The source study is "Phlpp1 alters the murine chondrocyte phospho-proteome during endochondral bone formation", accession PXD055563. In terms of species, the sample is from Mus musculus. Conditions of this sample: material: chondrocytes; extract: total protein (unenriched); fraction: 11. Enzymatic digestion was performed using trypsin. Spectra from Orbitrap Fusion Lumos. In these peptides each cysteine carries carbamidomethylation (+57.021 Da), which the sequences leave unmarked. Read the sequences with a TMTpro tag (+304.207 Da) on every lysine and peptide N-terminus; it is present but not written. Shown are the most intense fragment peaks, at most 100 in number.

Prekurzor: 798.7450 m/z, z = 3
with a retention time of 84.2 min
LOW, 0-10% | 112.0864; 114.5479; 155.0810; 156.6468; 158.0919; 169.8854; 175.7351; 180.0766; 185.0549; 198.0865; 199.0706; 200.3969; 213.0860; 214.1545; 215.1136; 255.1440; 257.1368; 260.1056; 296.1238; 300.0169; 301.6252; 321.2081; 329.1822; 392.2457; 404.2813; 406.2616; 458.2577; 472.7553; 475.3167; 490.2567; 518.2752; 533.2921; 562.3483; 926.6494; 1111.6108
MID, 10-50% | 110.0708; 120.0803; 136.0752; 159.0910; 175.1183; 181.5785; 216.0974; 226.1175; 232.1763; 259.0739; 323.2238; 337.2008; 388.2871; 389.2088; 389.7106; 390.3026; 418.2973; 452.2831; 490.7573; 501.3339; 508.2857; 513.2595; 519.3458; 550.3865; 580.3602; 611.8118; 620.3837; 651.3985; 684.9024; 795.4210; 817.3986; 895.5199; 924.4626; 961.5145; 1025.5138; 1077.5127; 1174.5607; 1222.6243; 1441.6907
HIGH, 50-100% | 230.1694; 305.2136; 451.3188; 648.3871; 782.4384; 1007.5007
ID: LTEM(+15.99)ETMQSQLMAEK
Assignment confidence: firm, 99%
PTMs: oxidation on M4
Molecular formula: C88[13C]14H174N20[15N]4O34S3
Monoisotopic mass: 2393.2138 Da
Precursor error: -0.2 ppm
Backbone bonds with an ion: 11 of 14
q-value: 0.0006
Neutral mass: 2393.213 Da
Order taken from the database: M7-Q10
Identified fragments: 451.3188: y1, 648.3871: b3, 1007.5007: b6-H2O, 305.2136: whole tag, 782.4384: y4, 651.3985: y3, 418.2973: b1, 1025.5138: b6, 580.3602: y2, 924.4626: b5, 961.5145: b6-CH4SO, 795.4210: b4, 519.3458: b2, 390.3026: a1, 216.0974: internal-QS, 501.3339: b2-H2O, 895.5199: y5, 329.1822: internal-SQL, 562.3483: y2-H2O, 260.1056: internal-MQ, 198.0865: internal-QS-H2O